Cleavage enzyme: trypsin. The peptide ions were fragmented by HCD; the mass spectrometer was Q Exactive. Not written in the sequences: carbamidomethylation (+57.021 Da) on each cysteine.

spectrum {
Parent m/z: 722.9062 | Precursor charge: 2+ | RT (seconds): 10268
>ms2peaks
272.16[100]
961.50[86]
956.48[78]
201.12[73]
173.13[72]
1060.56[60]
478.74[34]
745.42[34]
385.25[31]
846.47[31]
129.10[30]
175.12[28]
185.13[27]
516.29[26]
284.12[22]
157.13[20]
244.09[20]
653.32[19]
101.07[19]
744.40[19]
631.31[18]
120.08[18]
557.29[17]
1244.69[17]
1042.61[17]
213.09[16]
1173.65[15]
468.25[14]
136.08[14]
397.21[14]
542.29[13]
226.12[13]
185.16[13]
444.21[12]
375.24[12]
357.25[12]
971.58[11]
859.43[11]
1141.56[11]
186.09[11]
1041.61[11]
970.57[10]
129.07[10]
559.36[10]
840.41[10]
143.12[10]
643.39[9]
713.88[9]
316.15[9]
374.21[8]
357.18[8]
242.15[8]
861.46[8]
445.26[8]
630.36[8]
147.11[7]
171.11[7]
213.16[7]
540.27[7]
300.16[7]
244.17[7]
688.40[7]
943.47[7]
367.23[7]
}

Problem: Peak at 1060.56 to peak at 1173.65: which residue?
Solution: Here the gap is 113.09, a match for leucine or isoleucine (L/I) with its residue mass of 113.08.

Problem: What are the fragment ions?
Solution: 175.12 = y1, 375.24 = y3, 688.40 = y6, 745.42 = y7, 846.47 = y8, 961.50 = y9, 1060.56 = y10, 1173.65 = y11, 1244.69 = y12, 201.12 = b2, 272.16 = b3, 385.25 = b4, 367.23 = b4-H2O, 173.13 = a2, 244.17 = a3, 357.25 = a4, 157.13 = internal-IA-CO, 185.13 = internal-IA, 185.16 = internal-LV-CO, 213.16 = internal-LV, 316.15 = internal-VDT

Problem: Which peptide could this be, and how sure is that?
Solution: SIALVDTGEALSLR - 0.99

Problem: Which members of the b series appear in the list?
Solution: b2, b3 and b4.